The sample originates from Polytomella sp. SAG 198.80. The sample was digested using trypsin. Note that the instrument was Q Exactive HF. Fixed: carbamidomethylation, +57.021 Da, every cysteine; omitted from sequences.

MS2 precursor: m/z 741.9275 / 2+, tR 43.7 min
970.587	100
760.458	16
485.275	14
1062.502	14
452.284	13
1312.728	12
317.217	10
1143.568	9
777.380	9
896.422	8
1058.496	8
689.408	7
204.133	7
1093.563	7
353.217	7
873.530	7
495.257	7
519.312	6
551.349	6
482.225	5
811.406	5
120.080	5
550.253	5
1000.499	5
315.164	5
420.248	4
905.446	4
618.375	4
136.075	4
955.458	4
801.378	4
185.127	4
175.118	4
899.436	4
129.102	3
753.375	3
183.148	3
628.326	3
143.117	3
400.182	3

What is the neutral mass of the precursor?
Computed: 1481.840 Da. Method: (m/z − 1.00728) × 2.

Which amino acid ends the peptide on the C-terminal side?
The residue is lysine (K).

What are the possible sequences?
1. GIGN(+0.98)GLPLAAVVTTAK (95%)

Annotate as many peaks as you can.
420.25 = y4, 519.31 = y5, 618.38 = y6, 689.41 = y7, 760.46 = y8, 873.53 = y9, 970.59 = y10, 1312.73 = y14, 400.18 = b5, 129.10 = y1-H2O, 495.26 = b6-H2O, 143.12 = a2, 185.13 = int(LA), 353.22 = int(PLAA), 452.28 = int(PLAAV), 551.35 = int(PLAAVV)